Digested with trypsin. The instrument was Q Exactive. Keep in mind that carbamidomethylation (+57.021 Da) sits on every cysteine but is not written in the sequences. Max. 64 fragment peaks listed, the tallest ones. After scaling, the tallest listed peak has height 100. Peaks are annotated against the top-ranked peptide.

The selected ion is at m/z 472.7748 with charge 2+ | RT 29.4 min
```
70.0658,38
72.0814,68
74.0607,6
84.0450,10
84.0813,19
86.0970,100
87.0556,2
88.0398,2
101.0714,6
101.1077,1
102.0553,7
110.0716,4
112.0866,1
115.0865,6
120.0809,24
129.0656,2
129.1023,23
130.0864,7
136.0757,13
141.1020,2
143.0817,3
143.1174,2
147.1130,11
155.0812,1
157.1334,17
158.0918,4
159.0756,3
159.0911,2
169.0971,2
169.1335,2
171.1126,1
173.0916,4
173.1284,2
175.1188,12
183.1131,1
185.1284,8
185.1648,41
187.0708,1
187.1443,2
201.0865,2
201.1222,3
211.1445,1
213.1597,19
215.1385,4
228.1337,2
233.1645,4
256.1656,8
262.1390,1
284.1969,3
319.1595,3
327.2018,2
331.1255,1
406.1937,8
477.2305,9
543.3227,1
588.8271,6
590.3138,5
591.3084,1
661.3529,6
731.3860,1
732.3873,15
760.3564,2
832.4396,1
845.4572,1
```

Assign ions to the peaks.
72.0814: immonium V, 84.0813: immonium K-NH3, 86.0970: immonium L/I, 88.0398: immonium D, 101.1077: immonium K, 115.0865: int. AA-CO, 129.1023: y1-H2O, 130.0864: y1-NH3, 143.0817: int. AA, 147.1130: y1, 157.1334: int. LA-CO, 159.0756: int. AS, 185.1284: int. LA, 185.1648: a2, 213.1597: b2, 256.1656: int. LAA, 262.1390: y2, 284.1969: b3, 319.1595: y3, 327.2018: int. AAIA, 331.1255: int. ASGD, 406.1937: y4, 477.2305: y5, 590.3138: y6, 661.3529: y7, 732.3873: y8

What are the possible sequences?
VLAAIASGDK - 99%